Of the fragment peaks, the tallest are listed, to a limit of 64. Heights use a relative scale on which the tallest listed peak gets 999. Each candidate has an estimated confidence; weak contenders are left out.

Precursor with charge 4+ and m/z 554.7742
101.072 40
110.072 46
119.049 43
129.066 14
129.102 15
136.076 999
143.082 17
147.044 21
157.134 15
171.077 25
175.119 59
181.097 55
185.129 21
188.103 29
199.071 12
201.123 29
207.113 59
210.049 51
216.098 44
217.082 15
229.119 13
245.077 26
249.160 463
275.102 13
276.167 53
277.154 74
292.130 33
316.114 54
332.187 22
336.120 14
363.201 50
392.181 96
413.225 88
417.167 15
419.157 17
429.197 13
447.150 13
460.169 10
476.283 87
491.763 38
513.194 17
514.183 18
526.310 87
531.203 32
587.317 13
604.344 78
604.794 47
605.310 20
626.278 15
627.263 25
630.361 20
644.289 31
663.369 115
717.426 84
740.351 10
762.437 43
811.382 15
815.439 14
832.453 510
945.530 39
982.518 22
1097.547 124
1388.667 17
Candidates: {"NTDEALLAYQN(deam)GYVHLHTR": "40%", "another sequence or form": "60%"}
Observed mass: 2215.068 Da
Peak annotations: 101.072 -> immonium Q, 110.072 -> immonium H, 136.076 -> immonium Y, 157.134 -> int AL-CO, 175.119 -> y1, 185.129 -> int AL, 188.103 -> a2, 199.071 -> b2-NH3, 207.113 -> y3^2+, 216.098 -> b2, 217.082 -> int TD, 245.077 -> int DE, 276.167 -> y2, 292.130 -> int YQ, 316.114 -> int DEA, 332.187 -> y5^2+, 336.120 -> int N(deam)GY, 413.225 -> y3, 429.197 -> int DEAL, 460.169 -> b4, 491.763 -> y8^2+, 513.194 -> b5-H2O, 514.183 -> b5-NH3, 526.310 -> y4, 531.203 -> b5, 604.794 -> y10-NH3^2+, 626.278 -> b6-H2O, 627.263 -> b6-NH3, 644.289 -> b6, 663.369 -> y5, 740.351 -> b7-NH3, 762.437 -> y6, 811.382 -> b8-NH3, 982.518 -> y8, 1097.547 -> y9, 1388.667 -> y11

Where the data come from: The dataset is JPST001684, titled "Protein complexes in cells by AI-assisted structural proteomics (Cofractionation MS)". Source organism: Bacillus subtilis subsp. subtilis str. 168. Recorded for this sample: strain: 168. Proteins were cut into peptides with trypsin. The experiment used Q Exactive as its mass spectrometer.